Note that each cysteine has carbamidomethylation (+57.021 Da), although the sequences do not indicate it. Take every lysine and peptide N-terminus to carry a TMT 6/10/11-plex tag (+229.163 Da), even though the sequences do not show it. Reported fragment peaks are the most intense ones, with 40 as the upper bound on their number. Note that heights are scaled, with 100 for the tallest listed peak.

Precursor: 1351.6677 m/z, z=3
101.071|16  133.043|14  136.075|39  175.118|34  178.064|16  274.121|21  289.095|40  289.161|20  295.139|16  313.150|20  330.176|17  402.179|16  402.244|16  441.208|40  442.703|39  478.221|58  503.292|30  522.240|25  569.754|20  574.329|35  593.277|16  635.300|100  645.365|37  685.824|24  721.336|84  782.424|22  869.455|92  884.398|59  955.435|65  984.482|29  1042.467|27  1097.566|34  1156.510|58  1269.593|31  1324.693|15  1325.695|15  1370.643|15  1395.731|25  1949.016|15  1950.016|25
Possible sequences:
#1 EM[Dioxidation]AQYASNITSVLCQFPSQQIANILDSHAATLNR (prob. 0.90)
Modified residues: dioxidation on M2
Elemental formula: C170[13C]4H279N48[15N]O58S2
Monoisotopic mass: 4051.9935 Da
Precursor error: -3.0 ppm
Matched intensity: 79%
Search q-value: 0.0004
Precursor neutral mass: 4051.981 Da
Order taken from the database: E1-M2, S11-F16, P17-I21, N23-I24
Ion assignments: 175.118 y1 +R | 289.161 y2 +N | 402.244 y3 +L | 503.292 y4 +T | 574.329 y5 +A | 645.365 y6 +A | 782.424 y7 +H | 869.455 y8 +S | 984.482 y9 +D | 1097.566 y10 +L | 1324.693 y12 +NI | 1395.731 y13 +A | 1949.016 y18 | 522.240 b2 +EM[Dioxidation] | 593.277 b3 +A | 721.336 b4 +Q | 884.398 b5 +Y | 955.435 b6 +A | 1042.467 b7 +S | 1156.510 b8 +N | 1269.593 b9 +I | 1370.643 b10 +T | 274.121 internal-LC | 289.095 internal-CQ | 295.139 internal-PSQ-H2O | 313.150 internal-PSQ | 402.179 internal-LCQ | 441.208 internal-PSQQ | 101.071 immonium Q | 133.043 immonium C(cam) | 136.075 immonium Y | 1325.695 y12 isotope | 1950.016 y18 isotope

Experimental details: Sample origin: Mus musculus. Experimental condition: material: CD4+ T cell blasts; extract: streptavidin affinity purification; mixed: p110δ-AviTag vs control pull-down, unstimulated vs TCR-stimulated. Proteins were proteolysed with trypsin. Mass spectrometer: Q Exactive Plus. Fragmentation method: HCD.